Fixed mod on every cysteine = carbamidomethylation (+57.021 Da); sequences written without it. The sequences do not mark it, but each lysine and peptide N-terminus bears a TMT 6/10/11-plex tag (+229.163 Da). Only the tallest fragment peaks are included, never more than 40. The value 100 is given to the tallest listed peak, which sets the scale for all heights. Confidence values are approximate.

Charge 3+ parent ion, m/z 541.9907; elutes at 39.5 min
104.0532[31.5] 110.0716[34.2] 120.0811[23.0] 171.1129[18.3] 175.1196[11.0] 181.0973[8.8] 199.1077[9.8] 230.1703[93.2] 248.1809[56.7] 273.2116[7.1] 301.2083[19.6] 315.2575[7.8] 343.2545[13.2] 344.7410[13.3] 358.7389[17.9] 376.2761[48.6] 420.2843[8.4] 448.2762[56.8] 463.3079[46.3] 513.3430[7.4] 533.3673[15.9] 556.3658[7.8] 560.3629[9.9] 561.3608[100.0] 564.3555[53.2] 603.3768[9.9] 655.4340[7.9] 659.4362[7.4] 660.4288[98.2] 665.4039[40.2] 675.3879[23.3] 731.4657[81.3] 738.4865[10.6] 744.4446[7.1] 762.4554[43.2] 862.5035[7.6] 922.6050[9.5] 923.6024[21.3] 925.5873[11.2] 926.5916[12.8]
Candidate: AFIVAMPTTSK
Match confidence: 99%
Could also be: none
PTMs: only the fixed ones
Precursor error: +1.9 ppm
Explained intensity: 74%
Bond coverage: 10 of 10
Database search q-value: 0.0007
Source protein: Fibronectin type III domain-containing protein 1 (FNDC1, Q4ZHG4)
Protein positions: 449-459
Protein's organism: Homo sapiens
Identified fragments:
104.0532[31.5](Imm-M) 110.0716[34.2](unknown) 120.0811[23.0](Imm-F) 171.1129[18.3](internal VA) 175.1196[11.0](unknown) 181.0973[8.8](internal PT-H2O) 199.1077[9.8](internal PT) 230.1703[93.2](intact tag) 248.1809[56.7](unknown) 273.2116[7.1](a1) 301.2083[19.6](b1) 315.2575[7.8](unknown) 343.2545[13.2](unknown) 344.7410[13.3](unknown) 358.7389[17.9](unknown) 376.2761[48.6](y1) 420.2843[8.4](a2) 448.2762[56.8](b2) 463.3079[46.3](y2) 513.3430[7.4](unknown) 533.3673[15.9](a3) 556.3658[7.8](unknown) 560.3629[9.9](unknown) 561.3608[100.0](b3) 564.3555[53.2](y3) 603.3768[9.9](unknown) 655.4340[7.9](unknown) 659.4362[7.4](unknown) 660.4288[98.2](b4) 665.4039[40.2](y4) 675.3879[23.3](unknown) 731.4657[81.3](b5) 738.4865[10.6](unknown) 744.4446[7.1](y5-H2O) 762.4554[43.2](y5) 862.5035[7.6](b6) 922.6050[9.5](unknown) 923.6024[21.3](unknown) 925.5873[11.2](unknown) 926.5916[12.8](unknown)

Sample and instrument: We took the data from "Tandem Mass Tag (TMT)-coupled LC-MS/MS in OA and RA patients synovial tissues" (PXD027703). Taxon: Homo sapiens. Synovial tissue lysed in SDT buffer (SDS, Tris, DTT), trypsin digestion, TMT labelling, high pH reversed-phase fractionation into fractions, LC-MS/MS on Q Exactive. Experimental condition: run type: fraction series; material: synovial tissue; mixed groups: rheumatoid arthritis pools and osteoarthritis pools; extract: high pH reversed-phase peptide fraction. The enzyme used for digestion was trypsin. The instrument in this experiment was Q Exactive; ions were fragmented by HCD.